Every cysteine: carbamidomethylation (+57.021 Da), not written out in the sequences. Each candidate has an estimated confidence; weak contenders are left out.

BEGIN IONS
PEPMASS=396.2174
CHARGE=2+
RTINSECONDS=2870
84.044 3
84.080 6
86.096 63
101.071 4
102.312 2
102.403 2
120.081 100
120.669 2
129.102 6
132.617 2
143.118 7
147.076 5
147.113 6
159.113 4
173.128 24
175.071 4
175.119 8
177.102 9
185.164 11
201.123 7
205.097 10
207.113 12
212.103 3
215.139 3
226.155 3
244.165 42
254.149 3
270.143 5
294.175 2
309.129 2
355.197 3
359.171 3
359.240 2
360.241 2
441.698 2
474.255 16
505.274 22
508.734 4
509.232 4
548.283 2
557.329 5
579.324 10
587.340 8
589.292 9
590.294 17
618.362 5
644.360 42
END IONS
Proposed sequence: FGITEPK (very likely)
Mods: none; Calculated monoisotopic mass: 790.4225 Da; Precursor mass error: -2.8 ppm; Bond coverage: 5 of 6; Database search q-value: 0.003; Precursor neutral mass: 790.420 Da; Residues whose order the peaks leave open: T4-E5
Peak identities: 147.113 y1 +K | 244.165 y2 +P | 474.255 y4 +TE | 587.340 y5 +I | 294.175 y5 2+ | 644.360 y6 +G | 205.097 b2 +FG | 129.102 y1-H2O | 226.155 y2-H2O | 355.197 y3-H2O | 177.102 a2 | 215.139 int IT | 84.044 immonium E-H2O | 84.080 immonium K-NH3 | 86.096 immonium L/I | 120.081 immonium F

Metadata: The sample was prepared from Cricetulus griseus. Conditions of this sample: strain: CHO-K1 (monoclonal antibody producing); material: cells; medium: SFM-II; treatment: 37 °C (no shift). The proteins had been digested by trypsin. Spectra were acquired by HCD fragmentation; the instrument was Orbitrap Eclipse.